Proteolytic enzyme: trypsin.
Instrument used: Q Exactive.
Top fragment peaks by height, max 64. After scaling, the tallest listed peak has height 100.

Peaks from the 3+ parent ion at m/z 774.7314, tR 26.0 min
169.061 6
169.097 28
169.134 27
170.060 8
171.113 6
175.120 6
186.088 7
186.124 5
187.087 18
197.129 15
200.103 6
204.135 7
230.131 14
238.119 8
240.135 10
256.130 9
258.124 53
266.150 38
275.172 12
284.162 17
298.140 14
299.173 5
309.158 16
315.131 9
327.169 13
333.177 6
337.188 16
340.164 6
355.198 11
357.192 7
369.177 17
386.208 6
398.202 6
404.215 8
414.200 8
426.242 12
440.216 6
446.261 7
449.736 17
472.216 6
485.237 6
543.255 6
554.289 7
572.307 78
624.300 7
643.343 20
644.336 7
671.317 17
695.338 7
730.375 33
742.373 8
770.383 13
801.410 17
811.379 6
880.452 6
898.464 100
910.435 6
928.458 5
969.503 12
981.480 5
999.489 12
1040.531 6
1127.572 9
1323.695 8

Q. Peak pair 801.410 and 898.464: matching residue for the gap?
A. Delta = 97.054; match: proline (P) (residue mass 97.053).

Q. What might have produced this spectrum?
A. AWVDAGAVSAAPVSAAPASAPAEAGK
Confidence: 0.99

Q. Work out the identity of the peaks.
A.
  204.135 y2
  275.172 y3
  404.215 y4
  572.307 y6
  643.343 y7
  730.375 y8
  801.410 y9
  898.464 y10
  449.736 y10²⁺
  969.503 y11
  1040.531 y12
  1127.572 y13
  1323.695 y15
  258.124 b2
  357.192 b3
  472.216 b4
  543.255 b5
  671.317 b7
  770.383 b8
  928.458 b10
  999.489 b11
  186.124 y2-H2O
  386.208 y4-H2O
  554.289 y6-H2O
  880.452 y10-H2O
  981.480 b11-H2O
  230.131 a2
  169.097 internal-AP
  169.134 internal-PV-CO
  171.113 internal-AV
  197.129 internal-PV
  200.103 internal-AGA
  238.119 internal-PAS-H2O
  240.135 internal-AAP
  256.130 internal-PAS
  266.150 internal-PVS-H2O
  284.162 internal-PVS
  298.140 internal-PAE
  299.173 internal-AGAV
  315.131 internal-DAGA
  327.169 internal-SAAP
  355.198 internal-APVS
  369.177 internal-APAE

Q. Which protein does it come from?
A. Putative Cytochrome c (NITMOv2_0731, A0A0K2G980), residues 157 to 182.

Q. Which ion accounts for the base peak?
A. m/z 898.464 represents y10, namely the last 10 residues (PASAPAEAGK), charge 1+.